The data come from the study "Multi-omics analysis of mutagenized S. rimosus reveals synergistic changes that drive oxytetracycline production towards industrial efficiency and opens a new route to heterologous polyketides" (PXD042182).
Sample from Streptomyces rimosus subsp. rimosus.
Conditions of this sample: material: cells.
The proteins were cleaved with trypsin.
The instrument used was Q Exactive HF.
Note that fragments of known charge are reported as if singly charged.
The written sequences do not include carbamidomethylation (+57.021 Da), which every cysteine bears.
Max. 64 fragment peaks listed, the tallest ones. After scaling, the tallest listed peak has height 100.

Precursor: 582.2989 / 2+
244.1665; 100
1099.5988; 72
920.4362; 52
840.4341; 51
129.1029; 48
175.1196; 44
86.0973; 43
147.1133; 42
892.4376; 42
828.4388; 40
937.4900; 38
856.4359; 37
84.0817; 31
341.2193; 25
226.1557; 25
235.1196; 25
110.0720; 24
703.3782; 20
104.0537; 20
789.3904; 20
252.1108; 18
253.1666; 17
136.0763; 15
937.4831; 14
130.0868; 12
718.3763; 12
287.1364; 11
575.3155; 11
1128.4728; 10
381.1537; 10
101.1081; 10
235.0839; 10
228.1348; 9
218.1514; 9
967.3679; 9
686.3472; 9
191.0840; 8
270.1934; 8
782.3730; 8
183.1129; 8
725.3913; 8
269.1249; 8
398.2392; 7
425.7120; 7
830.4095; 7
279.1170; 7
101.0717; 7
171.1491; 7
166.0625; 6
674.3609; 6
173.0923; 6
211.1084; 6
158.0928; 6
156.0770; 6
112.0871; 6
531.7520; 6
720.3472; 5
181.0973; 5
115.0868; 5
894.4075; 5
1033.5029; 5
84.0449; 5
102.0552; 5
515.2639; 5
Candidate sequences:
- LRPM(+15.99)TSSMPK [favoured]
Peak assignments:
84.0817,imm(K-NH3)
86.0973,imm(L/I)
101.1081,imm(K)
104.0537,imm(M)
112.0871,imm(R-NH3)
129.1029,y(1)-H2O
130.0868,y(1)-NH3
147.1133,y(1)
226.1557,y(2)-H2O
244.1665,y(2)
253.1666,b(2)-NH3
270.1934,b(2)
725.3913,b(7)-CH4SO
789.3904,b(7)
830.4095,y(8)-CH4SO
856.4359,b(8)-CH4SO
892.4376,a(8)
894.4075,y(8)
920.4362,b(8)